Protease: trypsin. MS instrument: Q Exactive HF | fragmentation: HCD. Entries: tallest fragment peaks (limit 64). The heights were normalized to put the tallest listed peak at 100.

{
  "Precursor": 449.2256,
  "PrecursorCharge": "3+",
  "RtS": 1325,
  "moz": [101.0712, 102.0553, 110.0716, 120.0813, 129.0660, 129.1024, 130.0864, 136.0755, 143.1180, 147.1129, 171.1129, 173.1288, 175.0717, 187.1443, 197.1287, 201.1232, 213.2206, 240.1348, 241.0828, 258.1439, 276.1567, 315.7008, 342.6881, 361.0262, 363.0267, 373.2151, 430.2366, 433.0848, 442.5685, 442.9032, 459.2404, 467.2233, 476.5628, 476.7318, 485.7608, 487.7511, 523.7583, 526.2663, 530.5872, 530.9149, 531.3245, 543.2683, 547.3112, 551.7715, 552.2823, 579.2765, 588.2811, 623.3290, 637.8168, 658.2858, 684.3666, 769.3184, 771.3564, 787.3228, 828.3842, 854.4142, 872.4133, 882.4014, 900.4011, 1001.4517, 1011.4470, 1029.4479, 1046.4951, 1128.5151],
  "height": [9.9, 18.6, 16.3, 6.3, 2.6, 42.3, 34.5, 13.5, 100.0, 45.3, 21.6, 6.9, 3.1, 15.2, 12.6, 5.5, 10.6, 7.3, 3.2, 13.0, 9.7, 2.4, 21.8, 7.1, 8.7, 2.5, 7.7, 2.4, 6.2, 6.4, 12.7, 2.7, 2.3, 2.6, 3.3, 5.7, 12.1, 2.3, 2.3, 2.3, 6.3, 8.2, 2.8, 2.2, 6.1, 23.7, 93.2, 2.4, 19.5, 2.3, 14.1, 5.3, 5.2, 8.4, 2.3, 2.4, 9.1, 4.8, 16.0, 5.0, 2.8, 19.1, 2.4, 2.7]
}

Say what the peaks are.
147.11: y1 +K
276.16: y2 +E
459.24: y7 2+
1046.50: y8 +E
523.76: y8 2+
588.28: y9 2+ +E
637.82: y10 2+ +V
171.11: b2 +AV
129.10: y1-H2O
130.09: y1-NH3
258.14: y2-H2O
579.28: y9-H2O 2+
143.12: a2
102.06: E immonium

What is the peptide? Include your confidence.
AVEEERENLEK
Conf.: 99%
Other contenders: none found

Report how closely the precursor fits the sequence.
The error is +2.1 ppm relative to the theoretical m/z of 449.2247.

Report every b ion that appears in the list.
b2.

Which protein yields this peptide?
Coiled-coil domain containing 91 (Ccdc91, Q0P6I6), residues 322 to 332.